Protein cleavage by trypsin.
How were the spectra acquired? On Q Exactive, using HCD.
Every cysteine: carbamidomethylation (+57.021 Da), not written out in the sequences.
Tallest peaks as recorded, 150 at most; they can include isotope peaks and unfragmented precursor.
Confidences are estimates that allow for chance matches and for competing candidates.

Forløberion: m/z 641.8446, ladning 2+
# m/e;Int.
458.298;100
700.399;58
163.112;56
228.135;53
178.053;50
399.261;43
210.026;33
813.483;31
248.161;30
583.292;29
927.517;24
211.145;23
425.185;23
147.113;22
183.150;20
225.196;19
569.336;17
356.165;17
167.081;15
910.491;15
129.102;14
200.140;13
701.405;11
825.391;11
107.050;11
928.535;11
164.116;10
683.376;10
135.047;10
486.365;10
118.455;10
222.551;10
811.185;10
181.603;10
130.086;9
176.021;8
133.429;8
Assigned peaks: 129.102 (y1-H2O), 130.086 (y1-NH3), 147.113 (y1), 183.150 (int PL-CO), 200.140 (int LN-CO), 211.145 (int PL), 228.135 (int LN), 248.161 (y2), 356.165 (b3), 458.298 (y4), 569.336 (y5-NH3), 583.292 (b5), 683.376 (y6-NH3), 700.399 (y6), 701.405 (y6 M+1), 813.483 (y7), 825.391 (b7), 910.491 (y8-NH3), 927.517 (y8)
Best candidate: [Gln->pyro-Glu]-QMLNLNQPLTK [almost certain]
Precursor mass error: -0.4 ppm | Matched intensity: 59% | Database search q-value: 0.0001 | Order not shown by the fragments: Q1-L3, N6-Q7, P8-L9